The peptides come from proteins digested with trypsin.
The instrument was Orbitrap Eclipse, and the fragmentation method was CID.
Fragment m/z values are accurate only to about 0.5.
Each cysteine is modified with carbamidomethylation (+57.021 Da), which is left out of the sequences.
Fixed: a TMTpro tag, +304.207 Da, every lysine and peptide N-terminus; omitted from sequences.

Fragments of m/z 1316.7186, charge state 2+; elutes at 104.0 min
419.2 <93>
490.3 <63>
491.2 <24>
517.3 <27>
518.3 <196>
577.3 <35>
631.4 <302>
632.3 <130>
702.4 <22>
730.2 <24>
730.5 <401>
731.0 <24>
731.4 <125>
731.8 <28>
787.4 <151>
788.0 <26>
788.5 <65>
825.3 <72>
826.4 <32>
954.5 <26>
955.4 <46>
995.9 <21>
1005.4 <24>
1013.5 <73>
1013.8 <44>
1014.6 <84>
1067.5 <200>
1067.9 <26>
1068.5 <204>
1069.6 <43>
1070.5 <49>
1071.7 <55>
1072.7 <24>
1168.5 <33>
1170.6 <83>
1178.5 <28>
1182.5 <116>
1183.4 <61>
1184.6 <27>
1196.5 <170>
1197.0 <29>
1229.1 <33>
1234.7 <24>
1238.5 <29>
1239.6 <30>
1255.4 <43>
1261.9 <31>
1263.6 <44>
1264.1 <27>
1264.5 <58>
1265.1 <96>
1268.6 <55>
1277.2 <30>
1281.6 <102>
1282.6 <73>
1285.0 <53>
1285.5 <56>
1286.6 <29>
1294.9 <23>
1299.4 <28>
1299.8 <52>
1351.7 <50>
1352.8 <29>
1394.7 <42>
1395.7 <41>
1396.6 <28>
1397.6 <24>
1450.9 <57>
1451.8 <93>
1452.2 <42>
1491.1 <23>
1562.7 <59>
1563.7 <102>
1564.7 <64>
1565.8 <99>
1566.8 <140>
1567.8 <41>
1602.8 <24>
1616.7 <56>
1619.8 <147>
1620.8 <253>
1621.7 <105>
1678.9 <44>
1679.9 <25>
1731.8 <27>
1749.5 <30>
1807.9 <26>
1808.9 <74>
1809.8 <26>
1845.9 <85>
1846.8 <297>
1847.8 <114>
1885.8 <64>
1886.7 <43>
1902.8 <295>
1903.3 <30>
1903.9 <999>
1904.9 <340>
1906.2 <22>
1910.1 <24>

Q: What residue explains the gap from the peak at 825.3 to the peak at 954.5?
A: Here the gap is 129.2, a match for glutamate (E) with its residue mass of 129.0.

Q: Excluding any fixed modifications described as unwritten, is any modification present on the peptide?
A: None.

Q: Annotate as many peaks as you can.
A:
b4 730.5
b3 631.4
y18 1902.8
y9 1067.5
b2 518.3
b5 787.4
y15 1619.8
b3 isotope 632.3
y10 1182.5
y11 1281.6
b13 1565.8
b1 419.2
y17 1845.9
y11 isotope 1282.6
b7 1013.5
y7 825.3
y18-NH3 1885.8
y10 isotope 1183.4
y14 1562.7
y11-NH3 1264.5
b12 1450.9
b11 1351.7
b8 1070.5
y11-H2O 1263.6
b14 1678.9
y18-NH3 isotope 1886.7
y12 1394.7
y12 isotope 1395.7
y5 577.3
y7 isotope 826.4
b10 1238.5
b11 isotope 1352.8
y16-NH3 1731.8
y8 954.5
b15 1807.9
b14 isotope 1679.9
a4 702.4

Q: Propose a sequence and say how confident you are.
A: {"NVLVGPEGPALVDLETFSSDLR": "strong, 90%"}

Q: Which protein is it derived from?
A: Aminoglycoside phosphotransferase domain-containing protein (KY5_6316c, A0A291QIM6), residues 180 to 201.

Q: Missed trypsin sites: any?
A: None were missed.

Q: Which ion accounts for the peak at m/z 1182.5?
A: m/z 1182.5 is assigned as y10, that is, the last 10 residues (DLETFSSDLR), charge 1+.